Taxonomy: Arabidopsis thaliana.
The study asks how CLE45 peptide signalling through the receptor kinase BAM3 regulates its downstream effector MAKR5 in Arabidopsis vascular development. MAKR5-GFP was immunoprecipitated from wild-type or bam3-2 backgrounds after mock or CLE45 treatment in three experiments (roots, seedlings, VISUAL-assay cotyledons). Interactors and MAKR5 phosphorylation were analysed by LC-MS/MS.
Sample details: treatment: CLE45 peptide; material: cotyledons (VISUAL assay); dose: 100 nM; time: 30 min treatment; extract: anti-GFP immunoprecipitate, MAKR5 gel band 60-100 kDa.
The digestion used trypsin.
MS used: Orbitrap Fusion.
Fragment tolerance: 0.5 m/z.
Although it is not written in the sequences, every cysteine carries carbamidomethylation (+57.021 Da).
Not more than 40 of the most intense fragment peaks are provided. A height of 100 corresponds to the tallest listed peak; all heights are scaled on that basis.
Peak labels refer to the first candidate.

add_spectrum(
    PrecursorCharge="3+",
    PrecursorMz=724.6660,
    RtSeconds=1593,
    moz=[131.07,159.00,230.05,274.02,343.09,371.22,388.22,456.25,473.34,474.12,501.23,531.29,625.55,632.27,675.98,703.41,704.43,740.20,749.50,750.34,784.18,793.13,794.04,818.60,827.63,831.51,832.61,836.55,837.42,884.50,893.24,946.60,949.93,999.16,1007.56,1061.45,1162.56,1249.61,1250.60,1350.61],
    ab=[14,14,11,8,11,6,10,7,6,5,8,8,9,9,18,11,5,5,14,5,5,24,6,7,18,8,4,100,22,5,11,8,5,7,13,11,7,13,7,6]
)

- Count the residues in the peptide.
  20 amino acid residues.

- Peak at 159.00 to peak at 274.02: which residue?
  That is a gap of 115.02, so it matches aspartate (D) (residue mass 115.03).

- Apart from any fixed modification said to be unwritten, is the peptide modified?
  No modification to report.

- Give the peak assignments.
  531.29 → y4
632.27 → y5 +T
703.41 → y6 +A
831.51 → y7 +K
946.60 → y8 +D
1061.45 → y9 +D
1162.56 → y10 +T
1249.61 → y11 +S
625.55 → y11^2+
1350.61 → y12 +T
675.98 → y12^2+
749.50 → y13^2+ +F
793.13 → y14^2+ +S
836.55 → y15^2+ +S
893.24 → y16^2+ +I
949.93 → y17^2+ +N
1007.56 → y18^2+ +D
159.00 → b2 +SA
274.02 → b3 +D
388.22 → b4 +N
501.23 → b5 +I
827.63 → y15-18^2+
371.22 → b4-17
131.07 → a2
473.34 → a5
704.43 → y6 13C
832.61 → y7 13C
1250.60 → y11 13C

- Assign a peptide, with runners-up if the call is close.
  SADNISSFTSTDDKATQNNR (99%)

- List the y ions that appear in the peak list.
  y4, y5, y6, y7, y8, y9, y10, y11, y12, y13, y14, y15, y16, y17 and y18.

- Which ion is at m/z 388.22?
  The signal at m/z 388.22 corresponds to b4, namely the first 4 residues (SADN), charge 1+.

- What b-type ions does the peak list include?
  b2, b3, b4 and b5.

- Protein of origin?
  DUF7725 domain-containing protein (Q9FJC2), residues 379 to 398; number of other genes with the same peptide: 2.